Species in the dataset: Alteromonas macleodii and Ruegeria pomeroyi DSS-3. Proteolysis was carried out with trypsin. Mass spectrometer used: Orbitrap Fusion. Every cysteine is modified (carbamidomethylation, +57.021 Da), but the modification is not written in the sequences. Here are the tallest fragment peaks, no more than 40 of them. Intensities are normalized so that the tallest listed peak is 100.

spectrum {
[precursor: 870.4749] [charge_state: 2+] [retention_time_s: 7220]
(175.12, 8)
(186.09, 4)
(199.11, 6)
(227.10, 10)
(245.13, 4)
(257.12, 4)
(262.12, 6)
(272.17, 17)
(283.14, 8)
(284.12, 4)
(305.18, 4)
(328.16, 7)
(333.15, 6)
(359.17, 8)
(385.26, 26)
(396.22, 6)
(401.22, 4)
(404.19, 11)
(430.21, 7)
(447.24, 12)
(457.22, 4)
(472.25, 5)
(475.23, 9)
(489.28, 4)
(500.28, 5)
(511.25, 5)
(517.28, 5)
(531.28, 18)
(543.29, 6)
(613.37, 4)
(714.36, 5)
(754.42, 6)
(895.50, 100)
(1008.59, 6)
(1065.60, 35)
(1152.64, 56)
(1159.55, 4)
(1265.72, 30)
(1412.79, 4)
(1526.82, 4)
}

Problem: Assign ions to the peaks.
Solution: {"175.12": "y1+", "186.09": "internal GQ", "257.12": "internal AAGG", "262.12": "internal GGF", "272.17": "y2+", "283.14": "internal PGQ", "328.16": "b5+", "333.15": "internal AGGF", "385.26": "y3+", "396.22": "internal LPGQ", "447.24": "a6+", "457.22": "b6-H2O+", "475.23": "b6+", "500.28": "y4+", "511.25": "internal PGQLD", "714.36": "b9-H2O+", "895.50": "y8+", "1008.59": "y9+", "1065.60": "y10+", "1152.64": "y11+", "1265.72": "y12+", "1412.79": "y13+"}

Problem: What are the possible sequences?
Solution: {"AAAGGFLSGLPGQLDLPR": "near certain"}

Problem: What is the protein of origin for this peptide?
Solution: Renal dipeptidase family protein (SPO1311, Q5LTV1, Ruegeria pomeroyi), residues 21 to 38.

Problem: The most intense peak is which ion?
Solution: The peak at m/z 895.50 comes from y8+, that is, the last 8 residues (PGQLDLPR), charge 1+.

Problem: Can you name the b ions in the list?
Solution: b5 and b6.

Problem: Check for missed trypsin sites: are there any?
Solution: Zero missed sites.